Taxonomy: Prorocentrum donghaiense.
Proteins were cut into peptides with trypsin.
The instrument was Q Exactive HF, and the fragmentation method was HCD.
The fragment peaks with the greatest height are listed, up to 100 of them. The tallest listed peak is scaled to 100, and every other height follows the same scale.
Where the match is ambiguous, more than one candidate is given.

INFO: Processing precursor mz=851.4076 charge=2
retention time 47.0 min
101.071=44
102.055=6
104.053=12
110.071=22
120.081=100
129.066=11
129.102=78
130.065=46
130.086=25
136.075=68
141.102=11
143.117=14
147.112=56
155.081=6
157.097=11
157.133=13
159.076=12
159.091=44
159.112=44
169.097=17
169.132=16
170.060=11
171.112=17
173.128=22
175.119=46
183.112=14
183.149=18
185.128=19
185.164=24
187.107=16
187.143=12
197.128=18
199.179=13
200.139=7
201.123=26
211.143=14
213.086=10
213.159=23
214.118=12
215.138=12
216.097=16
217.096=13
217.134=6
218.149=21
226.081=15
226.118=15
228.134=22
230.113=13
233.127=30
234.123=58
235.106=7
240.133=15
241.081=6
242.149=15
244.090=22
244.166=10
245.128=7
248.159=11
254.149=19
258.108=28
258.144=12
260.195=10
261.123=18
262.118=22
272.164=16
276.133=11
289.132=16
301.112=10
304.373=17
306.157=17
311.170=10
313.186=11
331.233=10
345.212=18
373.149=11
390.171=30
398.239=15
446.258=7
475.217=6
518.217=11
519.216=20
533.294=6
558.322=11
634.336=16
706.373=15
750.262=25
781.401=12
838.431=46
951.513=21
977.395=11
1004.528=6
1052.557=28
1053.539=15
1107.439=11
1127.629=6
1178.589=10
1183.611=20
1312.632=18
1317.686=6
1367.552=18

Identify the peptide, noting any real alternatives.
- NFQEMTLGFTSDIAK - almost certain

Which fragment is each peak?
120.081 -> imm(F), 129.102 -> y1-H2O+, 234.123 -> a2+, 147.112 -> y1+, 838.431 -> y8+, 101.071 -> imm(Q), 390.171 -> b3+, 1052.557 -> y10+, 201.123 -> y2-NH3+, 130.086 -> y1-NH3+, 262.118 -> b2+, 218.149 -> y2+, 951.513 -> y9+, 1183.611 -> y11+, 519.216 -> b4+, 1312.632 -> y12+, 634.336 -> y6+, 104.053 -> imm(M), 781.401 -> y7+, 373.149 -> b3-NH3+, 331.233 -> y3+, 200.139 -> y2-H2O+, 446.258 -> y4+, 475.217 -> int. EMTL, 533.294 -> y5+, 102.055 -> imm(E)

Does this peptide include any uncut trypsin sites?
Missed sites: 0.